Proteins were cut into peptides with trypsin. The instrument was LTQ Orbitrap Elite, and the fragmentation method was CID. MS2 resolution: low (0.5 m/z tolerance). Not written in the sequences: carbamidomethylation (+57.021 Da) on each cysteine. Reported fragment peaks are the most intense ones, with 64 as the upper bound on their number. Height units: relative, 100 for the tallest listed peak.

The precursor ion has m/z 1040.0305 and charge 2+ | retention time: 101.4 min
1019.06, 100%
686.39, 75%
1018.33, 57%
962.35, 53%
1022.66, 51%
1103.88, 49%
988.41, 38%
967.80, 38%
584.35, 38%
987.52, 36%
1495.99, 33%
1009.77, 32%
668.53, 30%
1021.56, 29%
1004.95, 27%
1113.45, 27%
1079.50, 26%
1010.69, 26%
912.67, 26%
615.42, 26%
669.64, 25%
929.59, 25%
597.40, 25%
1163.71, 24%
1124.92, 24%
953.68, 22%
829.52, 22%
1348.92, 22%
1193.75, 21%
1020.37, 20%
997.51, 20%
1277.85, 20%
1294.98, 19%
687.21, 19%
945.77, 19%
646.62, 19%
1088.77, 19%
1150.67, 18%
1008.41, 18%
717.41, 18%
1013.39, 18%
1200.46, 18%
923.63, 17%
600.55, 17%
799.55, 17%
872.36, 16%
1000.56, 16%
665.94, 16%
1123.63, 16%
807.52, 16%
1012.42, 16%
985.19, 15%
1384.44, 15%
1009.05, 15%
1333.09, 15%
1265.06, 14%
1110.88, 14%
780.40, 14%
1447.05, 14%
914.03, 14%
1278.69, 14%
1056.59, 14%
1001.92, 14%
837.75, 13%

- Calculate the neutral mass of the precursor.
  2078.046 Da, obtained as 2 × (m/z − 1.00728).

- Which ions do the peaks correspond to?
  * 615.42 = y(6)
* 686.39 = y(7)
* 872.36 = y(9)
* 929.59 = y(10)
* 1000.56 = y(11)
* 1163.71 = y(12)
* 1277.85 = y(13)
* 1495.99 = y(15)
* 962.35 = y(19)^2
* 584.35 = b(5)
* 1079.50 = b(9)
* 1150.67 = b(10)
* 597.40 = y(6)-H2O
* 668.53 = y(7)-H2O
* 687.21 = y(7)+i

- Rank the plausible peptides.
  [Carbamyl]-LLSNLFANYAGADAPADKGK
Estimated probability: 0.90

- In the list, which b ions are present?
  b5, b9 and b10.

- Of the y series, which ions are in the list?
  y6, y7, y9, y10, y11, y12, y13, y15 and y19.